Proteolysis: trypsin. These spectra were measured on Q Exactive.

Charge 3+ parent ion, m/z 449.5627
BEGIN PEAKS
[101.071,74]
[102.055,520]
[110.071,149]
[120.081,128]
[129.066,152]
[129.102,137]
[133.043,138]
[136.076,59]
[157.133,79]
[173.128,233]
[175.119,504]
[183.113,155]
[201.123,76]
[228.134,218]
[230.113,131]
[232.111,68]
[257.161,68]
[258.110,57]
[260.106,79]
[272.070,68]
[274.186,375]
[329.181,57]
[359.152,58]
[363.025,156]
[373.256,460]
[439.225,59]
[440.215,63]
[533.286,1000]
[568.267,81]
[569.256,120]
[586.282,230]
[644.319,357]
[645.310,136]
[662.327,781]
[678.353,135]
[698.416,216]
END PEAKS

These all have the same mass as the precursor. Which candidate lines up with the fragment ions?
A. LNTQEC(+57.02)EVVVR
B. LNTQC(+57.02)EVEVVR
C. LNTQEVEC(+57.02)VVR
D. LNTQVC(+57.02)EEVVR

C, LNTQEVEC(+57.02)VVR.

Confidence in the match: 99%
Fragment matches: immonium Q (101.071), immonium E (102.055), immonium C(cam) (133.043), y1 (175.119), b2 (228.134), int. TQ (230.113), int. C(+57.02)V-CO (232.111), y2-NH3 (257.161), int. QE (258.110), int. C(+57.02)V (260.106), y2 (274.186), b3 (329.181), int. TQE (359.152), y3 (373.256), b4-H2O (439.225), b4-NH3 (440.215), y4 (533.286), b5-H2O (568.267), b5-NH3 (569.256), b5 (586.282), y5-H2O (644.319), y5 (662.327)